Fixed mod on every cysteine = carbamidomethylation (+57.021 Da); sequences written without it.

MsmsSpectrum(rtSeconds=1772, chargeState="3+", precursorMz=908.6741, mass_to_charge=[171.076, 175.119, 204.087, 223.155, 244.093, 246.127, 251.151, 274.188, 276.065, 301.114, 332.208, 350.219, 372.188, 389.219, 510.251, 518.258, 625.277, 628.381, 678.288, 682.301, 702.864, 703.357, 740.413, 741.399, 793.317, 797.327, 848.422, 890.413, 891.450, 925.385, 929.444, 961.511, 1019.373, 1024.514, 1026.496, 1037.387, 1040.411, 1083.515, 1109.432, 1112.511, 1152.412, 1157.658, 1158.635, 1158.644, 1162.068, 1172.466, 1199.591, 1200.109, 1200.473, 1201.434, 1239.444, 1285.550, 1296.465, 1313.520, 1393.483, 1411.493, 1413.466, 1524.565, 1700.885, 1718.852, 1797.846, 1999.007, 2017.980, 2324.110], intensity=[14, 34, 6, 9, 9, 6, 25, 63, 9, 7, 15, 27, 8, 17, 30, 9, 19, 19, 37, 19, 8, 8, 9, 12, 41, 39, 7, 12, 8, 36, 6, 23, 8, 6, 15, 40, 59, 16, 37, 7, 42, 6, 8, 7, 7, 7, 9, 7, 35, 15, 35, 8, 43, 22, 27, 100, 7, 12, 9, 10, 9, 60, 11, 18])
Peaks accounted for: 175.119 = y1 +R, 274.188 = y2 +V, 389.219 = y3 +D, 518.258 = y4 +E, 678.288 = y5 +C, 793.317 = y6 +D, 1037.387 = y8 +ED, 1152.412 = y9 +D, 1239.444 = y10 +S, 1296.465 = y11 +G, 1411.493 = y12 +D, 1524.565 = y13 +L, 251.151 = b2 +HL, 350.219 = b3 +V, 510.251 = b4 +C, 625.277 = b5 +N[Deamidated], 682.301 = b6 +G, 797.327 = b7 +D, 925.385 = b8 +Q, 1040.411 = b9 +D, 1313.520 = b11 +CL, 372.188 = y3-NH3, 1019.373 = y8-H2O, 1393.483 = y12-H2O, 332.208 = b3-H2O, 223.155 = a2, 244.093 = internal DQ, 276.065 = internal CN[Deamidated], 301.114 = internal GDQ
Peptide: HLVCN[Deamidated]GDQDCLDGSDEDDCEDVR (99%)
Modified residues: deamidation on N5 | Formula: C103H158N32O49S3 | Calculated mass: 2723.0018 Da | Cleavages seen: 20 of 22 | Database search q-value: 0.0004

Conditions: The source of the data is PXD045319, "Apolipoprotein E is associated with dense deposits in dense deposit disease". organism=Homo sapiens. Recorded for this sample: material: laser-microdissected glomeruli (FFPE kidney biopsy); clinical group: dense deposit disease. The peptides come from proteins digested with trypsin.